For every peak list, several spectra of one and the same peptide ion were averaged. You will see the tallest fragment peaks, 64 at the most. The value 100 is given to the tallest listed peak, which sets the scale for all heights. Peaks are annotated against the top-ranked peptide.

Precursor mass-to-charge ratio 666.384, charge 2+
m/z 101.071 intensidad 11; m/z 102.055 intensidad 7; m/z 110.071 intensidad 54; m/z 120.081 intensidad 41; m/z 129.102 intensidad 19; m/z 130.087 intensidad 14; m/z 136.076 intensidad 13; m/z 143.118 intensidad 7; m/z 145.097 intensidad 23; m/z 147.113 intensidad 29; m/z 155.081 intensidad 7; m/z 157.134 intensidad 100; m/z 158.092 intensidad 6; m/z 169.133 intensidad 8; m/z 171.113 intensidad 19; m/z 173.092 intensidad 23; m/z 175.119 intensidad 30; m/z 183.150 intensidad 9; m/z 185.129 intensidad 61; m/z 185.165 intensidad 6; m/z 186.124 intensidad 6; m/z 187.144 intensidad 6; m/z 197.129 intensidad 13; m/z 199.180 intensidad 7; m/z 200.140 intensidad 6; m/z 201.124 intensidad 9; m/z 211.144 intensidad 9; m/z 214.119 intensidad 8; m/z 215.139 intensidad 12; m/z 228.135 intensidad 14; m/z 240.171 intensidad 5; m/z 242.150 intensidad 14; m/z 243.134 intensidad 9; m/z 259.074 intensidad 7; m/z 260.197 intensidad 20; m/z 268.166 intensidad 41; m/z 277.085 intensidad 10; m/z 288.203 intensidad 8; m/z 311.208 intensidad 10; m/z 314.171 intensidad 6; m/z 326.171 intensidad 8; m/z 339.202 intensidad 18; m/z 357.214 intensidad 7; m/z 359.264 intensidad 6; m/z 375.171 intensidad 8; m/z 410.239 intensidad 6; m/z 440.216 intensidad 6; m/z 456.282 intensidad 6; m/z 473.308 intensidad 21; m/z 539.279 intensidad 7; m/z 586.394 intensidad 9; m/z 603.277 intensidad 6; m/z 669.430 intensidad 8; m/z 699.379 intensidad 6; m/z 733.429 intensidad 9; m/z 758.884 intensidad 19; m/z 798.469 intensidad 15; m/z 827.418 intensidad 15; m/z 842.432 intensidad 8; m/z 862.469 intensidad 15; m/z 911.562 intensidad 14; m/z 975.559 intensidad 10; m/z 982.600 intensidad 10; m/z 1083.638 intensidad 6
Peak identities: 147.113: y1 +K, 260.197: y2 +L, 359.264: y3 +V, 473.308: y4 +N, 586.394: y5 +I, 733.429: y6 +M[Oxidation], 862.469: y7 +E, 975.559: y8 +L, 185.129: b2 +AL, 357.214: b4 +TA, 129.102: y1-H2O, 130.087: y1-NH3, 456.282: y4-NH3, 669.430: y6-CH4SO, 798.469: y7-CH4SO, 911.562: y8-CH4SO, 982.600: y9-CH4SO, 1083.638: y10-CH4SO, 268.166: b3-H2O, 339.202: b4-H2O, 157.134: a2, 314.171: int. ALE, 375.171: int. M[Oxidation]IN, 102.055: imm E
Sequence: ALTALEM[Oxidation]INVLK, 0.99
Formula: C59H106N14O18S
Calculated monoisotopic mass: 1330.7530 Da
Intensity explained: 48%
Cleavages seen: 9 of 11

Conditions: The sample was sourced from Escherichia coli. Dissociation method: HCD.